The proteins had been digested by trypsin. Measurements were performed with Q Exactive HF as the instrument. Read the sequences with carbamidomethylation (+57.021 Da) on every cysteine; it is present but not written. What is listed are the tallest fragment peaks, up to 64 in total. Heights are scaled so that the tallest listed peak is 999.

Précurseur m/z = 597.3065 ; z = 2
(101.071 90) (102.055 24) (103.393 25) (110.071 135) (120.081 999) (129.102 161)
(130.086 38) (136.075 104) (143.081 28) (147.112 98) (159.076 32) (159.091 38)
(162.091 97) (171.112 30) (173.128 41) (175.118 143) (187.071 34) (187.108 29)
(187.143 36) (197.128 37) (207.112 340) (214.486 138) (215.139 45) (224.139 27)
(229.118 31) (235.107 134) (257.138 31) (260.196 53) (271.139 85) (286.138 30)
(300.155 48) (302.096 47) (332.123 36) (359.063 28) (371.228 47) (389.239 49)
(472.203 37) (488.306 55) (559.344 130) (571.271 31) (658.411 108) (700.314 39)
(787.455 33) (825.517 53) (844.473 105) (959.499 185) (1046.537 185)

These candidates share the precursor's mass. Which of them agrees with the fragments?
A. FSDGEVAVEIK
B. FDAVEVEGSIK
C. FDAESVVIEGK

Candidate A. The b and y ion matches total 11 for A, 3 for B and 2 for C.

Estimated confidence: very high
Peak assignments: [(120.081, "imm F"), (207.112, "a2"), (1046.537, "y10"), (959.499, "y9"), (129.102, "y1-H2O"), (235.107, "b2"), (559.344, "y5"), (658.411, "y6"), (844.473, "y8"), (147.112, "y1"), (488.306, "y4"), (260.196, "y2"), (389.239, "y3"), (300.155, "internal-EVA"), (371.228, "y3-H2O"), (302.096, "internal-DGE"), (130.086, "y1-NH3"), (332.123, "b3-H2O"), (187.071, "internal-GE"), (787.455, "y7"), (159.076, "internal-GE-CO"), (229.118, "internal-EV"), (171.112, "internal-VA"), (286.138, "internal-GEV"), (102.055, "imm E")]